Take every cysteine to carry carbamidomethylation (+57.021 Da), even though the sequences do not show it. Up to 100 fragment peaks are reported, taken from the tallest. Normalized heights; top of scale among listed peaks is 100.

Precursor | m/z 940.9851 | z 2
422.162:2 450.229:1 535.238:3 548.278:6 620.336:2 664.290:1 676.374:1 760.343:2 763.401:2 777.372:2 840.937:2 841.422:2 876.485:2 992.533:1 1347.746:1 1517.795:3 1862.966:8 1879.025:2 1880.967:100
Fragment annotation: y4+ at 548.278, y5+ +K at 676.374, y6+ +S at 763.401, y7+ +L at 876.485, y13+ at 1517.795, y14++ +Y at 840.937, b5+ at 535.238, b7+ +IE at 777.372, b7-NH3+ at 760.343, precursor+ at 1880.967
Potential peptides:
* ISYNGIEIDLSKPFER, 90%
Molecular formula: C85H133N21O27 | Precursor mass error: -6.6 ppm | Bonds covered: 8 of 15 | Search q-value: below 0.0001

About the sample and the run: The proteins were cleaved with trypsin.